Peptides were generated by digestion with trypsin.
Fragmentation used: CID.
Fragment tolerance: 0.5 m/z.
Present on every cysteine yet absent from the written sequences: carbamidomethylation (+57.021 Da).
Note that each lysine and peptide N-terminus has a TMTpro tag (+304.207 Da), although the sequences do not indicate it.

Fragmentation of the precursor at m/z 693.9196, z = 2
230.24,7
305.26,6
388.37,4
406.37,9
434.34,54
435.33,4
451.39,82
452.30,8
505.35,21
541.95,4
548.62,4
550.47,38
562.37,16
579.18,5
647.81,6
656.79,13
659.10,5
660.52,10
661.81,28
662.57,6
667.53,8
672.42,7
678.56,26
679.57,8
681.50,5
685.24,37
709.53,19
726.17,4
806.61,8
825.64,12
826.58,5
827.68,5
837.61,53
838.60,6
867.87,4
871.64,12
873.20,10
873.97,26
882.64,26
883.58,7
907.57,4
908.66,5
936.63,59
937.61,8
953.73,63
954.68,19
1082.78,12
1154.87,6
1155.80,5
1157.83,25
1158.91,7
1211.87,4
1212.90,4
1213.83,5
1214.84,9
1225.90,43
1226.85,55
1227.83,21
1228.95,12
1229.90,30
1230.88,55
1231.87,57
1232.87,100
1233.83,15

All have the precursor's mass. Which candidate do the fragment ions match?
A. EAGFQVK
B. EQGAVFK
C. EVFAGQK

Answer: A
Number of matched b and y ions: 12 for A, 6 for B and 5 for C.

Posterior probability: 0.99
Matched peaks:
m/z 406.37: a1
m/z 434.34: b1
m/z 435.33: b1 M+1
m/z 451.39: y1
m/z 452.30: y1 M+1
m/z 505.35: b2
m/z 550.47: y2
m/z 562.37: b3
m/z 660.52: y3-H2O
m/z 678.56: y3
m/z 679.57: y3 M+1
m/z 681.50: a4
m/z 685.24: precursor-H2O++
m/z 709.53: b4
m/z 825.64: y4
m/z 826.58: y4 M+1
m/z 837.61: b5
m/z 838.60: b5 M+1
m/z 882.64: y5
m/z 883.58: y5 M+1
m/z 908.66: a6
m/z 936.63: b6
m/z 937.61: b6 M+1
m/z 953.73: y6
m/z 954.68: y6 M+1